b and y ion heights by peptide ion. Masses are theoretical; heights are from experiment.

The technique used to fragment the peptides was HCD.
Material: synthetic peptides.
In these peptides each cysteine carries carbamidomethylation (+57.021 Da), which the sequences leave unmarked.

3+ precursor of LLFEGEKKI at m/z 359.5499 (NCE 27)
132.102: 0.15 "y1"
227.175: 0.17 "b2"
260.197: 0.35 "y2"
287.682: 0.05 "y5++"
352.203: 0.07 "y6++"
388.292: 0.30 "y3"
425.737: 0.81 "y7++"
482.279: 0.35 "y8++"
517.334: 0.05 "y4"
574.356: 0.90 "y5"
703.398: 1.00 "y6"
850.467: 0.59 "y7"

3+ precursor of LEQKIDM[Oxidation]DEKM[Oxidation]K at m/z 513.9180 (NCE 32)
147.113: 0.15 "y1"
243.134: 0.95 "b2"
276.147: 0.23 "y4++"
294.148: 0.36 "y2"
333.660: 0.05 "y5++"
371.193: 0.11 "b3"
407.178: 0.24 "y6++"
422.243: 0.18 "y3"
464.691: 0.17 "y7++"
495.234: 0.06 "b8++"
499.287: 0.11 "b4"
521.233: 0.27 "y8++"
551.286: 0.29 "y4"
585.281: 0.67 "y9++"
612.372: 0.06 "b5"
623.803: 0.05 "b10++"
649.310: 0.85 "y10++"
666.313: 0.21 "y5"
713.831: 1.00 "y11++"
727.398: 0.14 "b6"
813.348: 0.14 "y6"
928.375: 0.24 "y7"
989.461: 0.08 "b8"
1041.459: 0.24 "y8"
1169.554: 0.05 "y9"

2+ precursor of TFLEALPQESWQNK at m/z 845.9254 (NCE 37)
147.113: 0.04 "y1"
249.123: 1.00 "b2"
261.156: 0.37 "y2"
362.207: 0.25 "b3"
389.214: 0.16 "y3"
491.250: 0.13 "b4"
508.743: 0.06 "y8++"
562.287: 0.09 "b5"
575.294: 0.21 "y4"
662.326: 0.25 "y5"
675.371: 0.01 "b6"
791.368: 0.15 "y6"
919.427: 0.04 "y7"
1016.480: 0.77 "y8"
1129.564: 0.09 "y9"
1200.601: 0.06 "y10"
1329.643: 0.03 "y11"
1442.727: 0.02 "y12"

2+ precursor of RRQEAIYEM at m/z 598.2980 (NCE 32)
150.058: 0.16 "y1"
279.101: 0.07 "y2"
285.659: 0.31 "b4++"
313.210: 0.05 "b2"
321.178: 0.23 "b5++"
377.720: 0.29 "b6++"
441.268: 0.04 "b3"
442.164: 0.07 "y3"
459.251: 0.41 "b7++"
523.773: 1.00 "b8++"
641.348: 0.07 "b5"
754.432: 0.09 "b6"
917.495: 0.08 "b7"
1039.488: 0.04 "y8"
1046.538: 0.03 "b8"

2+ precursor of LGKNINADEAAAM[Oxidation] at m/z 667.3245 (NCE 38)
166.053: 1.00 "y1"
237.090: 0.57 "y2"
299.208: 0.03 "b3"
308.127: 0.08 "y3"
379.165: 0.02 "y4"
413.251: 0.11 "b4"
413.725: 0.05 "b8++"
478.246: 0.04 "b9++"
513.764: 0.02 "b10++"
526.335: 0.06 "b5"
640.378: 0.02 "b6"
711.415: 0.03 "b7"
826.442: 0.03 "b8"
955.484: 0.02 "b9"
1026.521: 0.02 "b10"
1097.559: 0.01 "b11"

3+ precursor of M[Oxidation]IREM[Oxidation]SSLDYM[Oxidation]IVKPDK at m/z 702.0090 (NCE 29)
147.113: 0.32 "y1"
261.127: 0.08 "b2"
262.140: 0.08 "y2"
347.157: 0.08 "b5++"
359.193: 1.00 "y3"
390.673: 0.10 "b6++"
423.741: 0.18 "y7++"
434.189: 0.08 "b7++"
487.287: 0.50 "y4"
505.273: 0.43 "y8++"
548.244: 0.67 "b9++"
562.786: 0.18 "y9++"
586.356: 0.50 "y5"
619.328: 0.12 "y10++"
629.776: 0.27 "b10++"
693.306: 0.25 "b5"
699.440: 0.60 "y6"
703.293: 0.40 "b11++"
759.836: 0.15 "b12++"
780.338: 0.12 "b6"
846.475: 0.35 "y7"
867.370: 0.30 "b7"
921.944: 0.08 "b15++"
979.457: 0.18 "b16++"
980.454: 0.22 "b8"
1009.539: 0.22 "y8"
1095.481: 0.75 "b9"
1124.566: 0.30 "y9"
1237.650: 0.08 "y10"
1258.544: 0.15 "b10"
1405.580: 0.10 "b11"

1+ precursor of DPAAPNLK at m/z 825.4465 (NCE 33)
147.113: 0.02 "y1"
213.087: 0.04 "b2"
260.197: 0.08 "y2"
284.124: 0.21 "b3"
355.161: 0.12 "b4"
374.240: 0.04 "y3"
452.214: 0.01 "b5"
471.293: 1.00 "y4"
542.330: 0.19 "y5"
566.257: 0.02 "b6"
613.367: 0.04 "y6"
679.341: 0.05 "b7"
710.420: 0.46 "y7"

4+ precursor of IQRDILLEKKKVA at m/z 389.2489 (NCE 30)
189.123: 0.08 "y2"
242.150: 0.02 "b2"
257.143: 0.13 "b4++"
287.208: 0.14 "y5++"
313.685: 0.05 "b5++"
317.218: 0.09 "y3"
351.729: 0.03 "y6++"
370.227: 0.02 "b6++"
408.271: 0.18 "y7++"
438.282: 0.14 "y11+++"
445.313: 0.12 "y4"
464.813: 0.13 "y8++"
480.968: 1.00 "y12+++"
513.278: 0.56 "b4"
521.355: 0.03 "y9++"
573.408: 0.14 "y5"
619.385: 0.02 "b10++"
626.362: 0.50 "b5"
702.451: 0.14 "y6"
739.446: 0.16 "b6"
815.535: 0.09 "y7"
852.530: 0.01 "b7"

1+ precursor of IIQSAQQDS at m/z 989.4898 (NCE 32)
106.050: 0.07 "y1"
221.077: 0.44 "y2"
227.175: 0.69 "b2"
349.135: 0.46 "y3"
355.234: 1.00 "b3"
442.266: 0.55 "b4"
477.194: 0.29 "y4"
513.303: 0.30 "b5"
641.362: 0.27 "b6"
763.322: 0.18 "y7"
769.420: 0.15 "b7"

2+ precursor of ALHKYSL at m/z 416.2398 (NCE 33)
110.071: 0.92 "imm. H"
132.102: 0.34 "y1"
185.128: 0.17 "b2"
219.134: 0.20 "y2"
322.187: 0.34 "b3"
324.179: 1.00 "y5++"
350.692: 0.03 "b6++"
380.721: 0.18 "y6++"
382.197: 0.06 "y3"
450.282: 0.15 "b4"
510.292: 0.41 "y4"
613.346: 0.16 "b5"
647.351: 0.54 "y5"
700.378: 0.06 "b6"
760.435: 0.02 "y6"

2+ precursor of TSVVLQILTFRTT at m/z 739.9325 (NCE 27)
120.066: 0.02 "y1"
189.087: 0.13 "b2"
221.113: 0.10 "y2"
288.155: 0.54 "b3"
377.214: 0.30 "y3"
387.224: 0.49 "b4"
490.282: 0.03 "y8++"
500.308: 0.19 "b5"
524.283: 0.36 "y4"
546.824: 0.03 "y9++"
625.330: 0.83 "y5"
628.366: 0.15 "b6"
629.880: 0.06 "b11++"
680.403: 0.04 "b12++"
738.414: 1.00 "y6"
741.451: 0.26 "b7"
851.499: 0.71 "y7"
854.535: 0.06 "b8"
955.582: 0.04 "b9"
979.557: 1.00 "y8"
1092.641: 0.91 "y9"
1191.710: 0.39 "y10"
1258.752: 0.08 "b11"
1290.778: 0.08 "y11"